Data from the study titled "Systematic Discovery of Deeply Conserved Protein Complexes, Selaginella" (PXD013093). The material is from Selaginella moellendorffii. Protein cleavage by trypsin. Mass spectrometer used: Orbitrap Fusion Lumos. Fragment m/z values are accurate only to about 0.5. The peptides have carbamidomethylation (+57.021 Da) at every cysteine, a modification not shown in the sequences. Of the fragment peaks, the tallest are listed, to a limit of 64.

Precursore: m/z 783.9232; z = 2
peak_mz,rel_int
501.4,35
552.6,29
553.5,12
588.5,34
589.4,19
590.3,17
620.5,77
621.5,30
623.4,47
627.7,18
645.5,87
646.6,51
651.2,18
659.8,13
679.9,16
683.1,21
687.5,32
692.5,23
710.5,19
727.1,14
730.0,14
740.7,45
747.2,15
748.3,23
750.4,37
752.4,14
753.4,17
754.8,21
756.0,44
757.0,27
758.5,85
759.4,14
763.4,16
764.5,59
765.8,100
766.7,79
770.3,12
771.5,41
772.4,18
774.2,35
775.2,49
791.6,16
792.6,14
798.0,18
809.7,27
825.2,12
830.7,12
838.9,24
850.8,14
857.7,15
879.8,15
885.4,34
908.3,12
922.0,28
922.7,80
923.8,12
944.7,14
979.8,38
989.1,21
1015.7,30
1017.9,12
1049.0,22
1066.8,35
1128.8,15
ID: [Gln->pyro-Glu]-QLDVLASVLGSPDAAK (99%)
PTMs: cyclisation to pyroglutamate on the N-terminus
Precursor error: +1.1 ppm
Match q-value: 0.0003
Protein: Inhibitor I9 domain-containing protein (SELMODRAFT_229512, D8T2H6)
Order not fixed by the main ion series: Q1-V4, P12-K16
Identified fragments:
501.4: y5
552.6: b5
553.5: b5 iso1
588.5: y6
623.4: b6
645.5: y7
692.5: b7-H2O
710.5: b7
758.5: y8
759.4: y8 iso1
775.2: precursor-H2O^2+
791.6: b8-H2O
809.7: b8
857.7: y9
922.7: b9
923.8: b9 iso1
944.7: y10
979.8: b10
1015.7: y11
1066.8: b11
1128.8: y12